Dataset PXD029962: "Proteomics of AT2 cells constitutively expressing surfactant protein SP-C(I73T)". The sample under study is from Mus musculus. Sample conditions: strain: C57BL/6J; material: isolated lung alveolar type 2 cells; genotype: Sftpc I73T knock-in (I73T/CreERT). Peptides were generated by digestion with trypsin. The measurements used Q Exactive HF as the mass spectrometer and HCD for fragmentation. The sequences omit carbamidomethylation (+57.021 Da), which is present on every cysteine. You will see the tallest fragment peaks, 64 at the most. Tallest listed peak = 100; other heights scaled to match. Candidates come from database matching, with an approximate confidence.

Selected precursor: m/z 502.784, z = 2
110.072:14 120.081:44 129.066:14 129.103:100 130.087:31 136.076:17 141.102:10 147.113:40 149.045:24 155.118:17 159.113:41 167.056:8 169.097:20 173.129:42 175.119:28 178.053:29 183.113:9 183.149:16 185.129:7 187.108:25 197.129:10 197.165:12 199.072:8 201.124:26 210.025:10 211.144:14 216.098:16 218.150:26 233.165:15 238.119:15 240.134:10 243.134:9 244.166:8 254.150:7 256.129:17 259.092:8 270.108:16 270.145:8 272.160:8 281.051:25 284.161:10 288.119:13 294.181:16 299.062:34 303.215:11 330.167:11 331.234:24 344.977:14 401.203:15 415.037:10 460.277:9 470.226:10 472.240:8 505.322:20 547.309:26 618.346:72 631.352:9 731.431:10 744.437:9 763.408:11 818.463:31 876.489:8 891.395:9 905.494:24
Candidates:
  VSSIASELAK (prob. 99%)
Molecular formula: C43H77N11O16
Share of listed intensity explained: 49%
Bond coverage: 9 of 9
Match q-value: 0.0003
Organism: Mus musculus
Precursor neutral mass: 1003.553 Da
Order not fixed by the main ion series: none
Explained peaks: y1 at 147.113 | y2 at 218.150 | y3 at 331.234 | y4 at 460.277 | y5 at 547.309 | y6 at 618.346 | y7 at 731.431 | y8 at 818.463 | y9 at 905.494 | b2 at 187.108 | y1-H2O at 129.103 | y1-NH3 at 130.087 | y2-NH3 at 201.124 | b2-H2O at 169.097 | b3-H2O at 256.129 | a2 at 159.113 | internal-SIA-H2O at 254.150 | internal-ASE-H2O at 270.108 | internal-SIA at 272.160 | internal-ASE at 288.119 | internal-SEL at 330.167 | internal-IASE at 401.203